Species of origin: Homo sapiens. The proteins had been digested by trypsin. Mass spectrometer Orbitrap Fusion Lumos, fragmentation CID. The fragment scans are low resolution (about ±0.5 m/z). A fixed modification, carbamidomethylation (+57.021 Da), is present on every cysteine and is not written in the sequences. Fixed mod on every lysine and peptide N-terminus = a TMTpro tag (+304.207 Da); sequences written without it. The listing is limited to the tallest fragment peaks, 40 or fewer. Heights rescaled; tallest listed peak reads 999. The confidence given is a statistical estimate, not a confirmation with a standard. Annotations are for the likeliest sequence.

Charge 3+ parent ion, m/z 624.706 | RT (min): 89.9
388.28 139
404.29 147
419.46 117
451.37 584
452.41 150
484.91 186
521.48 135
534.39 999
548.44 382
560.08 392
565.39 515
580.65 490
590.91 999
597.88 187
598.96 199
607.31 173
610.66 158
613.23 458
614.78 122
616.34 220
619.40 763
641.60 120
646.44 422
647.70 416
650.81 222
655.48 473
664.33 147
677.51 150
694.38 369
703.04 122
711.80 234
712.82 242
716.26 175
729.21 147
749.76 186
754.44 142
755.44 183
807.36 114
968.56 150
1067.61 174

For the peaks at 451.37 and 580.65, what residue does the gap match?
The interval measures 129.28 and matches glutamate (E), residue mass 129.04.

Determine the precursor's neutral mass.
First m/z − 1.00728, then × 3: 1871.096 Da.

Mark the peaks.
- y1, 451.37
- y2, 580.65
- y4, 754.44
- y6, 968.56
- y6 2+, 484.91
- b7 2+, 560.08
- b10 2+, 711.80
- a2, 534.39
- y1 13C, 452.41

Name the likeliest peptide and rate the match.
  TRTLQTLSSEK - fairly confident